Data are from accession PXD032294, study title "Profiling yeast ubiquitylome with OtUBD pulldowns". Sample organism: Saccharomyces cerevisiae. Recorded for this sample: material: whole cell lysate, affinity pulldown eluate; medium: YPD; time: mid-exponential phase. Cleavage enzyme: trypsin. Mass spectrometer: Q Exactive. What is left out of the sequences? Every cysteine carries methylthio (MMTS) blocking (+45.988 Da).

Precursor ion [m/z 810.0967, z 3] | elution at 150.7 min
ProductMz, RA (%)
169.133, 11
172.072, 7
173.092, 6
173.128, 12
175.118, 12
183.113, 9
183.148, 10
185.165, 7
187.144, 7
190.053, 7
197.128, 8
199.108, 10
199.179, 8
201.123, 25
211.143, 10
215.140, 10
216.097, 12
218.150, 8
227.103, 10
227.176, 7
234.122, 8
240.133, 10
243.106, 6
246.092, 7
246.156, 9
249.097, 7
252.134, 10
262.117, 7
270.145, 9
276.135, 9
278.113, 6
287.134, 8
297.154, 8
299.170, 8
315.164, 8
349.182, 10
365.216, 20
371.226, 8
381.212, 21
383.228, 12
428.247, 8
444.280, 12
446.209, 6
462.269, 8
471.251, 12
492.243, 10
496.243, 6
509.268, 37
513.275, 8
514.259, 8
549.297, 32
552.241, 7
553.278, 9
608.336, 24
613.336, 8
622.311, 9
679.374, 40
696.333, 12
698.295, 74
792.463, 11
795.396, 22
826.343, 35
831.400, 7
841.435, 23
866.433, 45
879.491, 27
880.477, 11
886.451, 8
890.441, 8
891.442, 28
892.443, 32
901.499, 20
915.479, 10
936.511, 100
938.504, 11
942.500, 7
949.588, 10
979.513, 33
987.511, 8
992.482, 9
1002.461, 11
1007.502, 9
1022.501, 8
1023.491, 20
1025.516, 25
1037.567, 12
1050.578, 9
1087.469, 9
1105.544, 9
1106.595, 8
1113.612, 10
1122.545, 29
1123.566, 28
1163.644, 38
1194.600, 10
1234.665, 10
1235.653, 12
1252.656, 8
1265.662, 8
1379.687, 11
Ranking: {"LMAGHWVAISGAAGGLGSLAVQYAK": "almost certain"}
Molecular formula: C110H174N30O30S
Matched intensity: 40%
Backbone bonds with an ion: 16 of 24
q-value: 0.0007
Protein's organism: Saccharomyces cerevisiae
Precursor neutral mass: 2427.268 Da
Peak assignments: 936.511 [y9], 866.433 [b8], 679.374 [y6], 1163.644 [y12], 509.268 [y4], 979.513 [b9], 1123.566 [b11], 879.491 [y8], 201.123 [y2-NH3], 608.336 [y5], 795.396 [b7], 381.212 [y3], 696.333 [b6], 216.097 [int SGA], 792.463 [y7], 1379.687 [b15], 492.243 [b5-H2O], 1234.665 [y13], 1194.600 [b12], 553.278 [b11-H2O++], 1105.544 [b11-H2O], 1265.662 [b13], 371.226 [int VAIS], 218.150 [y2], 287.134 [int SGAA], 315.164 [int GLGS], 299.170 [int AVQ]